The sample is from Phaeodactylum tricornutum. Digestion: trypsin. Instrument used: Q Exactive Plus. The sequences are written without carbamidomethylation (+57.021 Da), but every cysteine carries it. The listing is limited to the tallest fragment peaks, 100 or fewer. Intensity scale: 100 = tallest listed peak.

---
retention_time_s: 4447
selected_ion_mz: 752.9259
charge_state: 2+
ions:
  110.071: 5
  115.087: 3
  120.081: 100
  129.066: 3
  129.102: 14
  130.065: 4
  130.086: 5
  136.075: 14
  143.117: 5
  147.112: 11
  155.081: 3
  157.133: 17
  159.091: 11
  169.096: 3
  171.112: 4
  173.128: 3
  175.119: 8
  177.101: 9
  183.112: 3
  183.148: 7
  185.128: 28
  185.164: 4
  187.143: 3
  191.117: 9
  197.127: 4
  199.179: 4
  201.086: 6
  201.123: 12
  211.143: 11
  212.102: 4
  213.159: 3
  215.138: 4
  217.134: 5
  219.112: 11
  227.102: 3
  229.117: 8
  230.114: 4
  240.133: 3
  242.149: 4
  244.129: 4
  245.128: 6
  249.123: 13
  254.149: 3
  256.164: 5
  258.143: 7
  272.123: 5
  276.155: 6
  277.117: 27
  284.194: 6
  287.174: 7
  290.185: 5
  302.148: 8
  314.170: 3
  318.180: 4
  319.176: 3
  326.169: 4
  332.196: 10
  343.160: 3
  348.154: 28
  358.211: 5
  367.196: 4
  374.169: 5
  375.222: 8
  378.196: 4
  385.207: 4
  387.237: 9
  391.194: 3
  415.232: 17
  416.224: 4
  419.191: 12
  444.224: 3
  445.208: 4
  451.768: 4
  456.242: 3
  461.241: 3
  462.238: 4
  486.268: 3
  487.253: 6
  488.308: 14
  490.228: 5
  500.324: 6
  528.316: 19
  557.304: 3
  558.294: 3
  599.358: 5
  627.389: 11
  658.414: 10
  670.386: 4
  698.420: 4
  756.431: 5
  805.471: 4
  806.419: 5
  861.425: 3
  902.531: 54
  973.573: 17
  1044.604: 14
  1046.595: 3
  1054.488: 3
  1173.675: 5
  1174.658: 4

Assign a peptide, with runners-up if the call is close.
LAFEAAPFGLLVEK, probability 0.99

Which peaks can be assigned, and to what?
imm. F = 120.081, y1-H2O = 129.102, y1-NH3 = 130.086, y1 = 147.112, a2 = 157.133, b2 = 185.128, internal AAP = 240.133, y2-H2O = 258.143, internal EAA = 272.123, y2 = 276.155, internal GLL = 284.194, internal PFG = 302.148, internal FGL = 318.180, b3 = 332.196, internal AFE = 348.154, y3 = 375.222, internal PFGL = 415.232, internal AFEA = 419.191, y8 2+ = 451.768, b4 = 461.241, y4 = 488.308, internal PFGLL = 528.316, internal PFGLLV = 627.389, y6 = 658.414, y7 = 805.471, y8 = 902.531, y9 = 973.573, y10 = 1044.604